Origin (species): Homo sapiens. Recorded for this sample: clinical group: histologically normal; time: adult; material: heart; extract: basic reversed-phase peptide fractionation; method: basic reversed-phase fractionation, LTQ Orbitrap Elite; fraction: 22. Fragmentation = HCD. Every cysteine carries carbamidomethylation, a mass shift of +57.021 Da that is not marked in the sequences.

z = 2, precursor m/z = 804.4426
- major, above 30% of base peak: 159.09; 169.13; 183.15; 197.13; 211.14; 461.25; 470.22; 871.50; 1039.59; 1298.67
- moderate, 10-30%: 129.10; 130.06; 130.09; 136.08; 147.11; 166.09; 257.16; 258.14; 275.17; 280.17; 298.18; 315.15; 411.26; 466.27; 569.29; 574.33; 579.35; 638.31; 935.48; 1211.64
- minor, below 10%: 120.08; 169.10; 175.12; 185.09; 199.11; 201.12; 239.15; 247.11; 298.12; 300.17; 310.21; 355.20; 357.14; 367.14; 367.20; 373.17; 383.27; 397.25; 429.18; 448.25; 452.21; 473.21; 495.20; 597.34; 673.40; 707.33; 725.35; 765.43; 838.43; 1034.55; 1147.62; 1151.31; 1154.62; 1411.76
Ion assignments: 147.11 (y_1 +K) | 275.17 (y_2 +Q) | 461.25 (y_3 +W) | 574.33 (y_4 +I) | 673.40 (y_5 +V) | 871.50 (y_7 +PT) | 1039.59 (y_9 +PA) | 1154.62 (y_10 +D) | 1211.64 (y_11 +G) | 1298.67 (y_12 +S) | 1411.76 (y_13 +I) | 197.13 (b_2 +VP) | 310.21 (b_3 +I) | 397.25 (b_4 +S) | 569.29 (b_6 +GD) | 935.48 (b_10) | 1034.55 (b_11 +V) | 129.10 (y_1-18) | 130.09 (y_1-17) | 257.16 (y_2-18) | 258.14 (y_2-17) | 169.13 (a_2) | 169.10 (internal PA) | 183.15 (internal PI-28) | 199.11 (internal PT) | 201.12 (internal IS) | 211.14 (internal PI) | 280.17 (internal PIS-18) | 298.18 (internal PIS) | 300.17 (internal IW) | 315.15 (internal WQ) | 355.20 (internal PISG) | 357.14 (internal SGDP) | 367.20 (internal PAPT) | 373.17 (internal ISGD) | 411.26 (internal PTVI) | 466.27 (internal PAPTV) | 470.22 (internal PISGD) | 579.35 (internal PAPTVI) | 597.34 (internal PTVIW) | 159.09 (Imm-W)
Peptide candidates:
  VPISGDPAPTVIWQK	high
Elemental formula: C75H118N18O21
Calculated mass: 1606.8719 Da
Precursor error: -0.8 ppm
Matched intensity: 84%
Protein: Myosin-binding protein C, cardiac-type (MYBPC3, Q14896)
Residues: 671-685
Precursor neutral mass: 1606.871 Da
Order not shown by the fragments: V1-P2, P7-A8, P9-T10